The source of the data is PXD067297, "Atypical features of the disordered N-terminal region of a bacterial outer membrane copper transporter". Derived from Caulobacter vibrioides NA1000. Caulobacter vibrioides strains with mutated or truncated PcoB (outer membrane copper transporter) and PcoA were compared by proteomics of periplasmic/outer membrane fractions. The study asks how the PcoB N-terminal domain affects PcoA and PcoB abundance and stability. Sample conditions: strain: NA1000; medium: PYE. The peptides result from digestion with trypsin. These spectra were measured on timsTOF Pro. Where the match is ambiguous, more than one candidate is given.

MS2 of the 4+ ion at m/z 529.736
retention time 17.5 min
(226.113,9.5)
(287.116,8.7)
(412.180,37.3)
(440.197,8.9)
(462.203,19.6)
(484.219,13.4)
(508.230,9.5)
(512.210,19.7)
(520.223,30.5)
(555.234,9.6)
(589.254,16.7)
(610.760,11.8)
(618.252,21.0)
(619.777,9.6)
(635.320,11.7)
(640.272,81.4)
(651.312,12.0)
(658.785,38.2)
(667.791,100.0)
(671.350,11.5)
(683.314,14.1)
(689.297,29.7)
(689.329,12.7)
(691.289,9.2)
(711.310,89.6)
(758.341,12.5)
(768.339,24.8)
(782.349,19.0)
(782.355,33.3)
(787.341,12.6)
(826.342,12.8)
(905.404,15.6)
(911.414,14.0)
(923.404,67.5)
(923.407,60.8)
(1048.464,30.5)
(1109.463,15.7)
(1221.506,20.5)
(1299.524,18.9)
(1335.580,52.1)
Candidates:
- MPGPEQAAPQADPHAGHHMH - confident
Theoretical neutral mass: 2114.9163 Da | Explained intensity: 56% | Source protein: Copper resistance protein B (CCNA_01016, A0A0H3C699) | Protein positions: 54-73 | Species: Caulobacter vibrioides | Measured neutral mass: 2114.915 Da | Order not shown by the fragments: M1-E5, P9-Q10, A11-D12, G16-H18, M19-H20
What each peak is:
(226.113,9.5) none
(287.116,8.7) y2
(412.180,37.3) int. GPEQ
(440.197,8.9) none
(462.203,19.6) y8²⁺
(484.219,13.4) a5
(508.230,9.5) none
(512.210,19.7) b5
(520.223,30.5) none
(555.234,9.6) y10²⁺
(589.254,16.7) none
(610.760,11.8) none
(618.252,21.0) y5
(619.777,9.6) none
(635.320,11.7) none
(640.272,81.4) b6
(651.312,12.0) none
(658.785,38.2) y12-H2O²⁺
(667.791,100.0) y12²⁺
(671.350,11.5) none
(683.314,14.1) a7
(689.297,29.7) y6
(689.329,12.7) none
(691.289,9.2) none
(711.310,89.6) b7
(758.341,12.5) none
(768.339,24.8) none
(782.349,19.0) b8
(782.355,33.3) none
(787.341,12.6) none
(826.342,12.8) y7
(905.404,15.6) none
(911.414,14.0) none
(923.404,67.5) none
(923.407,60.8) y8
(1048.464,30.5) none
(1109.463,15.7) y10
(1221.506,20.5) none
(1299.524,18.9) none
(1335.580,52.1) none